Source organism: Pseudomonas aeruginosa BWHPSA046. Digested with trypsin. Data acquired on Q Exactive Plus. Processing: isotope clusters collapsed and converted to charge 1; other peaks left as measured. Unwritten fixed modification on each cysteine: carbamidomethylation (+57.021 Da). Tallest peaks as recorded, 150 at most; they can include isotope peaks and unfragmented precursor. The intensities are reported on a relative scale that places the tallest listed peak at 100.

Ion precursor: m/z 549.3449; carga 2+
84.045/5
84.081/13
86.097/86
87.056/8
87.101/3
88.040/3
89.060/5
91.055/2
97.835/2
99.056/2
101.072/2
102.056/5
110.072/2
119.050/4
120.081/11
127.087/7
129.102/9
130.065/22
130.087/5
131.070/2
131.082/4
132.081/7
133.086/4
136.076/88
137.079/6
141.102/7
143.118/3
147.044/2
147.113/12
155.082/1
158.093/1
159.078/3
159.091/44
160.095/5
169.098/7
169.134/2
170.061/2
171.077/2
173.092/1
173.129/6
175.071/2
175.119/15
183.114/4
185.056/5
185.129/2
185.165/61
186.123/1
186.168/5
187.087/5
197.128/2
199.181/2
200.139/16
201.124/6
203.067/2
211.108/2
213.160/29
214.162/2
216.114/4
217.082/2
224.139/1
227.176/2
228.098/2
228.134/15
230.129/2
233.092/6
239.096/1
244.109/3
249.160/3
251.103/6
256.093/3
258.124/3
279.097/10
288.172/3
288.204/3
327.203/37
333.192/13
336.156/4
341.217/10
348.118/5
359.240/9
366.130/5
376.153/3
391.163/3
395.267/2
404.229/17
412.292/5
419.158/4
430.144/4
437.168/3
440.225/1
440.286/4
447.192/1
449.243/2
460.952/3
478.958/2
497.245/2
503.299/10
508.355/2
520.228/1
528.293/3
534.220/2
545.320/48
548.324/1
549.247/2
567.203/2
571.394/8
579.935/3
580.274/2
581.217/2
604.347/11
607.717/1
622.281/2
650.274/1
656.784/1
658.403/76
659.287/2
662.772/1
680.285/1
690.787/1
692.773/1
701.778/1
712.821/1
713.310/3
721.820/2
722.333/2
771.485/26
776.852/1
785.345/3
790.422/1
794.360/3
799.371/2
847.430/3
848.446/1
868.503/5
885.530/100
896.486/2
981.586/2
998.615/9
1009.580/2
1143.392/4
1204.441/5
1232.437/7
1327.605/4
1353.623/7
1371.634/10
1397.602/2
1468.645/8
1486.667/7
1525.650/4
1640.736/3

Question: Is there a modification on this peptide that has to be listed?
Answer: The answer is no.

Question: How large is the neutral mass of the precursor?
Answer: 1096.675 Da, which is the difference m/z − 1.00728 multiplied by 2.

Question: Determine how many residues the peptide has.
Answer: Its length is 9 residues.

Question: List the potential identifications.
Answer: VLNIIWALR
Confidence: 99%
Other candidates: -

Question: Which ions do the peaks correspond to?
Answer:
ion	m/z
y1+ +R	175.119
y2+ +L	288.204
y3+ +A	359.240
y4+ +W	545.320
y5+ +I	658.403
y6+ +I	771.485
y7+ +N	885.530
y8+ +L	998.615
b2+ +VL	213.160
b3+ +N	327.203
b4+ +I	440.286
y1-NH3+	158.093
y4-NH3+	528.293
y7-NH3+	868.503
y8-NH3+	981.586
a2+	185.165
a4+	412.292
AL internal	185.129
II-CO internal	199.181
LN-CO internal	200.139
II internal	227.176
LN internal	228.134
WA-CO internal	230.129
WA internal	258.124
LNI internal	341.217
immonium L/I	86.097
immonium N	87.056
immonium W	159.091
immonium L/I 13C	87.101
immonium W 13C	160.095
a2+ 13C	186.168
b2+ 13C	214.162

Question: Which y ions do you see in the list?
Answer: y1, y2, y3, y4, y5, y6, y7 and y8.

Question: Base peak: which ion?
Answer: That peak, m/z 885.530, is y7+: the last 7 residues (NIIWALR), charge 1+.